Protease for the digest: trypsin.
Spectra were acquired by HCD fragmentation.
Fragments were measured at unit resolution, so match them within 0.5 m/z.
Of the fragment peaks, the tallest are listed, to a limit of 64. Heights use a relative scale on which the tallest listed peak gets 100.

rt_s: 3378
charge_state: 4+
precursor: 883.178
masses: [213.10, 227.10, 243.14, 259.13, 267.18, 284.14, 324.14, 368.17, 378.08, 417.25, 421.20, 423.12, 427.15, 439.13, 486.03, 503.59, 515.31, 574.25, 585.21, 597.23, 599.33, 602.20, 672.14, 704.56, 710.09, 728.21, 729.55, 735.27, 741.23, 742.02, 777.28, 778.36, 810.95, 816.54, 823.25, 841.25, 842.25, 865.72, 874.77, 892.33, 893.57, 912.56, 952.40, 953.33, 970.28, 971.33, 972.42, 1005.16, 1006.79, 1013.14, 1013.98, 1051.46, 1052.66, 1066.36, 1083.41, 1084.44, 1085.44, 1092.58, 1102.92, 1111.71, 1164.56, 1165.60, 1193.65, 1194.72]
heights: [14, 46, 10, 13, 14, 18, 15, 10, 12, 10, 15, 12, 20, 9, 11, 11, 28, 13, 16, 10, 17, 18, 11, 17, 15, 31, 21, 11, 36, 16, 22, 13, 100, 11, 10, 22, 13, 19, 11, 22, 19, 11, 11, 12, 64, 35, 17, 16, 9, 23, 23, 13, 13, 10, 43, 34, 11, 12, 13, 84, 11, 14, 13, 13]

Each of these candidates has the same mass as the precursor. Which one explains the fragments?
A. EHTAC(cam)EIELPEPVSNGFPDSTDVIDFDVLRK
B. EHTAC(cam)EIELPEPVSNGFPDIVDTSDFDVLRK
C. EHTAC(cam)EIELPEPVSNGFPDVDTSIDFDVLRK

EHTAC(cam)EIELPEPVSNGFPDVDTSIDFDVLRK, labeled C. The b and y ion matches total 20 for A, 18 for B and 24 for C.

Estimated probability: 99%
Fragment annotation:
368.17 b3
421.20 b7²⁺
439.13 b4
515.31 y4
597.23 y10²⁺
728.21 b6
741.23 y20³⁺
777.28 y6
778.36 y6 13C
823.25 b7-H2O
841.25 b7
842.25 b7 13C
892.33 y7
912.56 y16²⁺
970.28 b8
971.33 b8 13C
1013.14 y18²⁺
1083.41 b9
1084.44 b9 13C
1092.58 y9
1111.71 b20²⁺
1193.65 y10